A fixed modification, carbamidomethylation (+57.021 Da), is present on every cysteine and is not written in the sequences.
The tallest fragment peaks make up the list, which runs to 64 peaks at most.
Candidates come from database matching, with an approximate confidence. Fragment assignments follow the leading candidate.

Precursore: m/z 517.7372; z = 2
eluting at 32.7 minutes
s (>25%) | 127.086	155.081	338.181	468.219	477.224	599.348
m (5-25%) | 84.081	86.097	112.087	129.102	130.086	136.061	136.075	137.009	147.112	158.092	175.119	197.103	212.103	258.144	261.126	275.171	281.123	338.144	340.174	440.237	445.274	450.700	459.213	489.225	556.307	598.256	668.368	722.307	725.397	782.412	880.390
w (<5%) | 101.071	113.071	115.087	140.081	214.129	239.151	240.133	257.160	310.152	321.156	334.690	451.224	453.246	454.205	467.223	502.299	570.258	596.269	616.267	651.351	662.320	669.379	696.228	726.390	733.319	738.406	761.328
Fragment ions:
y1 +K: 147.11
y2 +Q: 275.17
y4 +GL: 445.27
y5 +G: 502.30
y6 +P: 599.35
y9 +GGS[+79.9663]: 880.39
y10++ +P: 489.23
b2 +GP: 155.08
b3 +G: 212.10
y1-H2O: 129.10
y1-NH3: 130.09
y2-H2O: 257.16
y2-NH3: 258.14
y7-H3PO4: 668.37
y7-H3PO4++: 334.69
y8-H3PO4: 725.40
y9-H3PO4: 782.41
y10-H3PO4++: 440.24
b5-H3PO4: 338.14
b9-H3PO4: 662.32
a2: 127.09
PGGLQ internal: 453.25
Imm-K-NH3: 84.08
Imm-L/I: 86.10
Imm-Q: 101.07
Top candidate: GPGGS[+79.9663]PGGLQK - 99%
Modifications: phosphorylation on S5
Theoretical neutral mass: 1033.4594 Da
Share of listed intensity explained: 47%
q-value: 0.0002
Observed mass: 1033.460 Da
Residues the ladder does not order: G4-S5, G8-L9

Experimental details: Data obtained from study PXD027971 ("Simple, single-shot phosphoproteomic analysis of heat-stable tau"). Organisms in this study: Macaca mulatta and Rattus norvegicus. The sample: material: dorsolateral prefrontal cortex; time: 15.5 years of age; age group: young; extract: heat-stable fraction, TiO2 phosphopeptide enrichment. The peptides come from proteins digested with trypsin. Run on Q Exactive.